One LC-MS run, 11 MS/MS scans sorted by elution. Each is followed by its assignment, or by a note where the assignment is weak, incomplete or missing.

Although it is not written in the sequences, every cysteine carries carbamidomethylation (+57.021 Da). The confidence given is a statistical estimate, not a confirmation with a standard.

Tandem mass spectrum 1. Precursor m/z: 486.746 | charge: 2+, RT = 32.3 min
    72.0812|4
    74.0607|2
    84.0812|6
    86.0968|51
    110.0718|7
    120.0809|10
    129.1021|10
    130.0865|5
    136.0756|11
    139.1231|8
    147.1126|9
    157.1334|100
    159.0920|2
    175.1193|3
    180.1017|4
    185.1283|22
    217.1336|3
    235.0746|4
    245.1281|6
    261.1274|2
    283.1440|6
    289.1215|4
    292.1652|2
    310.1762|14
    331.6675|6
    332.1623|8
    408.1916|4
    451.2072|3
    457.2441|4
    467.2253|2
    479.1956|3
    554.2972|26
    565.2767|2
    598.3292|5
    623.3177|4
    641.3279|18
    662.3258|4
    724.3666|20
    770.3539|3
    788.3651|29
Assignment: AIM[Oxidation]SPFYK, probability 99%
Modified residues: oxidation on M3
Matched peaks:
84.0812 → immonium K-17
86.0968 → immonium L/I
120.0809 → immonium F
129.1021 → y1-18
130.0865 → y1-17
136.0756 → immonium Y
147.1126 → y1
157.1334 → a2
185.1283 → b2
217.1336 → int. PF-28
235.0746 → int. M[Oxidation]S
245.1281 → int. PF
261.1274 → int. IM[Oxidation]
292.1652 → y2-18
310.1762 → y2
332.1623 → b3
408.1916 → int. PFY
457.2441 → y3
479.1956 → int. M[Oxidation]SPF
554.2972 → y4
623.3177 → y5-18
641.3279 → y5
724.3666 → y6-64
770.3539 → y6-18
788.3651 → y6

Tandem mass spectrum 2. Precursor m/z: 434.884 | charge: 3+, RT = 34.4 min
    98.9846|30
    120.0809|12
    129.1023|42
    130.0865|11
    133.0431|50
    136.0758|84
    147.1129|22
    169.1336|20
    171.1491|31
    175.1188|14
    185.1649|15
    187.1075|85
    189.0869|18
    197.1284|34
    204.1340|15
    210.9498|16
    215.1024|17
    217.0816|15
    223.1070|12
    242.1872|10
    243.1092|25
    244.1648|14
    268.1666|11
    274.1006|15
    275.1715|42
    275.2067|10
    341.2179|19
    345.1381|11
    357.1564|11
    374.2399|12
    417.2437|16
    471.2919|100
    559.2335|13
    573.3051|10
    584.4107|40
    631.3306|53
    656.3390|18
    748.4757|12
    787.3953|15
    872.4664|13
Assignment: DVSEGAICPVAGK, probability 99%
Modified residues: only the fixed ones
Matched peaks:
129.1023 → y1-18
130.0865 → y1-17
133.0431 → immonium C(cam)
147.1129 → y1
187.1075 → a2
204.1340 → y2
215.1024 → b2
268.1666 → int. PVA
275.1715 → y3
345.1381 → int. SEGA
357.1564 → int. CPV
374.2399 → y4
471.2919 → y5
559.2335 → b6
631.3306 → y6
872.4664 → y9

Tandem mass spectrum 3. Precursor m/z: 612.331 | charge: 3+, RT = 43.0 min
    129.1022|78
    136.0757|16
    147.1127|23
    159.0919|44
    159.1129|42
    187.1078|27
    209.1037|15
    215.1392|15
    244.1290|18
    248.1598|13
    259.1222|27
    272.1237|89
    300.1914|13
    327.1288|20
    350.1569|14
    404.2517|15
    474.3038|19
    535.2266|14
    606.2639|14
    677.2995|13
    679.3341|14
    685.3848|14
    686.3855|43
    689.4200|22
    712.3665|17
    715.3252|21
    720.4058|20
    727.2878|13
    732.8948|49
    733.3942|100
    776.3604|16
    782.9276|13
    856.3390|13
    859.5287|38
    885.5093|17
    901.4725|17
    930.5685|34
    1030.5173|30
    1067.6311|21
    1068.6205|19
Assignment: SVIITYKENTPDSVIR, probability 90%
Modified residues: none
Matched peaks:
136.0757 → immonium Y
159.1129 → a2
187.1078 → b2
300.1914 → b3
474.3038 → y4
686.3855 → y6
901.4725 → y8
1030.5173 → y9

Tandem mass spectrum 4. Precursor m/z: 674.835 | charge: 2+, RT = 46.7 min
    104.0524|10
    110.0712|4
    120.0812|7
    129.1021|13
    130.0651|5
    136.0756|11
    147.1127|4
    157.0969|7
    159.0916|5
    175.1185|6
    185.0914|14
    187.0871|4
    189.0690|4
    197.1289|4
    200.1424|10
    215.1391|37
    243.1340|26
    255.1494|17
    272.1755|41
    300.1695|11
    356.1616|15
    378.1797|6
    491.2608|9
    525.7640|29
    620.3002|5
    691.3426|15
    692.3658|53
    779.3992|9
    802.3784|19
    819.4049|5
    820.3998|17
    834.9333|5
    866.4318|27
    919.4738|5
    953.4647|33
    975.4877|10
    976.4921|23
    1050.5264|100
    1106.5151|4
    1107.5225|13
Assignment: ELMGVQAELCAK, probability 99%
Modified residues: only the fixed ones
Matched peaks:
104.0524 → immonium M
129.1021 → y1-18
147.1127 → y1
215.1391 → a2
243.1340 → b2
356.1616 → b3-18
378.1797 → y3
491.2608 → y4
620.3002 → y5
691.3426 → y6
802.3784 → y7-17
819.4049 → y7
953.4647 → b9-18
975.4877 → y9
1106.5151 → y10

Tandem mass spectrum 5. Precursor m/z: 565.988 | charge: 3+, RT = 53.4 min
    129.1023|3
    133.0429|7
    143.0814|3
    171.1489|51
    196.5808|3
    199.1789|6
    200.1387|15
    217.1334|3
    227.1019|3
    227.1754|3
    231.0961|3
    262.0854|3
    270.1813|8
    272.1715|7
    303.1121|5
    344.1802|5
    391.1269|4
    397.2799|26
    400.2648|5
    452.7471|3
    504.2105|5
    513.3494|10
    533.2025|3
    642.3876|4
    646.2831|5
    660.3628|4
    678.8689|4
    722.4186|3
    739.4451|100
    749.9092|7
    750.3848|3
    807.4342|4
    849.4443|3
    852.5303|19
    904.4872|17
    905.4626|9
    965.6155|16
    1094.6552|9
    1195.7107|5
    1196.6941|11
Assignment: VVAACTELLPELKPR, probability 99%
Modified residues: only the fixed ones
Matched peaks:
133.0429 → immonium C(cam)
143.0814 → int. AA
171.1489 → a2
199.1789 → int. LL-28
227.1019 → int. PE
227.1754 → int. LL
231.0961 → int. TE
262.0854 → int. CT
270.1813 → b3
272.1715 → y2
303.1121 → int. AAC
344.1802 → int. TEL
391.1269 → int. CTE
400.2648 → y3
504.2105 → int. CTEL
513.3494 → y4
642.3876 → y5
722.4186 → y6-17
739.4451 → y6
852.5303 → y7
965.6155 → y8
1094.6552 → y9
1195.7107 → y10

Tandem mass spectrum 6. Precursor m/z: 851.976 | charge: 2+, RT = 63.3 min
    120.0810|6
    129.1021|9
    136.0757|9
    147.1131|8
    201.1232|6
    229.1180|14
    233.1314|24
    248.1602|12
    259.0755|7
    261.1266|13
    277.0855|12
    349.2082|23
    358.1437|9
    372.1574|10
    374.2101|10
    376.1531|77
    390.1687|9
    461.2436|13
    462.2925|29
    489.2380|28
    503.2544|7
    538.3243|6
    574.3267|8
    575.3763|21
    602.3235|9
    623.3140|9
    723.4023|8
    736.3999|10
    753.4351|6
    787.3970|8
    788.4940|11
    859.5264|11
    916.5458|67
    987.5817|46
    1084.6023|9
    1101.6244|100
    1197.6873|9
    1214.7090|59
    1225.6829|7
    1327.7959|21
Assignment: VEM[Oxidation]ILNAGANVILTTK, probability 99%
Modified residues: oxidation on M3
Matched peaks:
129.1021 → y1-18
147.1131 → y1
201.1232 → a2
229.1180 → b2
233.1314 → int. M[Oxidation]I-28
248.1602 → y2
259.0755 → int. EM[Oxidation]-18
261.1266 → int. M[Oxidation]I
277.0855 → int. EM[Oxidation]
349.2082 → y3
358.1437 → b3-18
372.1574 → int. EM[Oxidation]I-18
374.2101 → int. M[Oxidation]IL
376.1531 → b3
390.1687 → int. EM[Oxidation]I
461.2436 → a4
462.2925 → y4
489.2380 → b4
503.2544 → int. EM[Oxidation]IL
538.3243 → b5-64
574.3267 → a5
575.3763 → y5
602.3235 → b5
723.4023 → b7-64
787.3970 → b7
788.4940 → y7
859.5264 → y8
916.5458 → y9
987.5817 → y10
1084.6023 → y11-17
1101.6244 → y11
1197.6873 → y12-17
1214.7090 → y12
1327.7959 → y13

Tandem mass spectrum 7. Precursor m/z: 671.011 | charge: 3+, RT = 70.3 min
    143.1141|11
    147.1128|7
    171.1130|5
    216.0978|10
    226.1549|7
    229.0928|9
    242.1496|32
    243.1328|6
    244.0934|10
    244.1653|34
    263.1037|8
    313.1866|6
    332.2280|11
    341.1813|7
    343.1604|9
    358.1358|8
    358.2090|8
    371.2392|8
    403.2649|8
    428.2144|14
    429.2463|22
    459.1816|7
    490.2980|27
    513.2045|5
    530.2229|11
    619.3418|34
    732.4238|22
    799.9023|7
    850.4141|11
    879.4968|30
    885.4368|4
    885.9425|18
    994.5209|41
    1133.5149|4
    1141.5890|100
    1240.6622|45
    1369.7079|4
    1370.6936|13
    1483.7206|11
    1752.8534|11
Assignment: AGIATNNEVFDFLESAGKK, probability 99%
Modified residues: none
Matched peaks:
147.1128 → y1
171.1130 → int. GI
216.0978 → int. TN
229.0928 → int. NN
242.1496 → b3
243.1328 → int. LE
244.0934 → int. NE
263.1037 → int. FD
313.1866 → b4
332.2280 → y3
343.1604 → int. NEV
358.1358 → int. NNE
403.2649 → y4
459.1816 → int. TNNE
490.2980 → y5
619.3418 → y6
732.4238 → y7
879.4968 → y8
885.4368 → y16^2+
994.5209 → y9
1141.5890 → y10
1240.6622 → y11
1369.7079 → y12
1752.8534 → y16-17

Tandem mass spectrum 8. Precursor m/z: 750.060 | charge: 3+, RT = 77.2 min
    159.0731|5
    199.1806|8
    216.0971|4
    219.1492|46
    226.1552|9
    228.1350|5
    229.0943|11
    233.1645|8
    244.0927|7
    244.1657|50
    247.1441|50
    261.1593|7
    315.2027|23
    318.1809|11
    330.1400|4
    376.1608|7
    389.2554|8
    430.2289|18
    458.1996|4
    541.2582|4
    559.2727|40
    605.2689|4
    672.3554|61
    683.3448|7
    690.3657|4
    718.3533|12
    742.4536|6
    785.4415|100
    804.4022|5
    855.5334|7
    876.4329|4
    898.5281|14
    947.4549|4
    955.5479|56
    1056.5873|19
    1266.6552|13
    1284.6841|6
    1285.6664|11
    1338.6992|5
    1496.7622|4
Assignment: VFINNFSAAGGNTGILLEDAPK, probability 99%
Modified residues: none
Matched peaks:
216.0971 → int. NT
219.1492 → a2
226.1552 → y2-18
228.1350 → int. IN
229.0943 → int. NN
233.1645 → int. FI-28
244.1657 → y2
247.1441 → b2
261.1593 → int. FI
315.2027 → y3
330.1400 → int. GGNT
376.1608 → int. NNF
430.2289 → y4
541.2582 → y5-18
559.2727 → y5
672.3554 → y6
718.3533 → b6-17
785.4415 → y7
804.4022 → b7-18
876.4329 → b8-17
898.5281 → y8
947.4549 → b9-17
955.5479 → y9
1056.5873 → y10
1284.6841 → y13
1338.6992 → y14-17
1496.7622 → y16-17

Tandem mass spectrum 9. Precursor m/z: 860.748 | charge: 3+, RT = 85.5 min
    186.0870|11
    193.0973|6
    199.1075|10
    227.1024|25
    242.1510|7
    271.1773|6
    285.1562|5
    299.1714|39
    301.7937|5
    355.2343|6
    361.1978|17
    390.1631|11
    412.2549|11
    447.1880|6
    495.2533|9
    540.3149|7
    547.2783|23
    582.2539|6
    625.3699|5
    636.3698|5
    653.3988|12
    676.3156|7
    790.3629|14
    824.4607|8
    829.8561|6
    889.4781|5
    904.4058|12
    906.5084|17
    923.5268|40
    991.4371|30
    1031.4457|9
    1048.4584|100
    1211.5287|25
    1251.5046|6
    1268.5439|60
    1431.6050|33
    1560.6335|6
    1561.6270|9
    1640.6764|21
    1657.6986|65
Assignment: NALLQLGNVPEYGYGSNNEWWR, probability 99%
Modified residues: none
Matched peaks:
186.0870 → b2
199.1075 → int. PE-28
227.1024 → int. PE
242.1510 → int. LQ
271.1773 → a3
285.1562 → int. LGN
299.1714 → b3
355.2343 → int. LLQ
361.1978 → y2
390.1631 → int. PEY
412.2549 → b4
447.1880 → int. PEYG
540.3149 → b5
547.2783 → y3
636.3698 → b6-17
653.3988 → b6
676.3156 → y4
790.3629 → y5
824.4607 → b8
904.4058 → y6
906.5084 → b9-17
923.5268 → b9
991.4371 → y7
1048.4584 → y8
1211.5287 → y9
1268.5439 → y10
1431.6050 → y11
1640.6764 → y13-17
1657.6986 → y13

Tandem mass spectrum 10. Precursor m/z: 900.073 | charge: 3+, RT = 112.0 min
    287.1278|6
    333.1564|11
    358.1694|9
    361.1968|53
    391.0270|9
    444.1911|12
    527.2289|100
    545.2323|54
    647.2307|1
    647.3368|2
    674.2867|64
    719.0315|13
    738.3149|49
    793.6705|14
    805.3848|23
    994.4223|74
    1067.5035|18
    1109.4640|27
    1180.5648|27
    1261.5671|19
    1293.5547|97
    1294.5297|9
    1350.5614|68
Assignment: [Gln->pyro-Glu]-QFGQTFIWASQAGPSDGAQFDDWR, probability 90%
Modified residues: cyclisation to pyroglutamate on the N-terminus
Matched peaks:
287.1278 → y4-18^2+
333.1564 → int. FGQ
358.1694 → int. ASQA
361.1968 → y2
444.1911 → b4
527.2289 → b5-18
545.2323 → b5
674.2867 → b6-18
738.3149 → y5
805.3848 → b7
994.4223 → y8
1109.4640 → y9
1293.5547 → y11
1350.5614 → y12

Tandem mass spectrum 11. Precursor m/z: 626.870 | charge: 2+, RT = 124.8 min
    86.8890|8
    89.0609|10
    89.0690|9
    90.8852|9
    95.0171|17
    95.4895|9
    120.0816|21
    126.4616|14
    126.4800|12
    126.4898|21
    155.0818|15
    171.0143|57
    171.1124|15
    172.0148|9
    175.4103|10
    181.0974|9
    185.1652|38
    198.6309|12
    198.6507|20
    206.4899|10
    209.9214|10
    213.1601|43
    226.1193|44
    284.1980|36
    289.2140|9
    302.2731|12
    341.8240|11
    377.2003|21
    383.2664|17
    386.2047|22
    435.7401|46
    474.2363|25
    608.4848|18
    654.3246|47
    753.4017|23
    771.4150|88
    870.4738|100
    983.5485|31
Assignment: LGIVNVENPVAK, probability 70%
Matched peaks:
171.1124 → b2
284.1980 → b3
383.2664 → b4
435.7401 → y8^2+
870.4738 → y8

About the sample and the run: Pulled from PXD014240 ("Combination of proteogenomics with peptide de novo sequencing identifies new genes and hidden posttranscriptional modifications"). The origin of the sample is Sordaria macrospora. Sample conditions: strain: R19027 (wild type); genotype: wild type; genome: PRJNA391581; material: mycelium; time: 7 days; medium: BMM liquid medium; method: trypsin digestion, pH 8. For digestion, trypsin was used.